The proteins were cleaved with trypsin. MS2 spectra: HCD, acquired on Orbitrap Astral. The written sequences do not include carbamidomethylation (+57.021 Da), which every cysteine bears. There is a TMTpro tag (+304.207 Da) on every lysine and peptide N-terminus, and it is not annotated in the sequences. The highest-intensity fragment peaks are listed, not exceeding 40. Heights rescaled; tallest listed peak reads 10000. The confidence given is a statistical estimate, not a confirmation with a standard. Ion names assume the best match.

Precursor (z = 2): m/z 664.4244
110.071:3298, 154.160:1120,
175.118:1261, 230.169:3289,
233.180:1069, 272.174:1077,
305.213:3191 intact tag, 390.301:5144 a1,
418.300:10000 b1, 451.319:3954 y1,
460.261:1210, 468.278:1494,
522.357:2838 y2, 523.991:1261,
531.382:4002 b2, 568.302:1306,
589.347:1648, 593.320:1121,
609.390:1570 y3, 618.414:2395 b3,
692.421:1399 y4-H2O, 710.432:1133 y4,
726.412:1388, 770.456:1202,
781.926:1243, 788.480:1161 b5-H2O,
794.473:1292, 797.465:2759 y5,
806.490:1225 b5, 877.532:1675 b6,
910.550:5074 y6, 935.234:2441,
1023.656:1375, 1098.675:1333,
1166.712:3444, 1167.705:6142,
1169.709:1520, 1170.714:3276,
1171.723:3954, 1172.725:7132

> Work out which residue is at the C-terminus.
Residue: lysine (K).

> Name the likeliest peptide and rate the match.
LLSTSAK [near certain]

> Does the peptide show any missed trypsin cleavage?
No, none.

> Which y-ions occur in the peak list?
y1, y2, y3, y4, y5 and y6.

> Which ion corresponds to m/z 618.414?
Ion: b3. m/z: 618.414. Corresponds to the first 3 residues (LLS), charge 1+.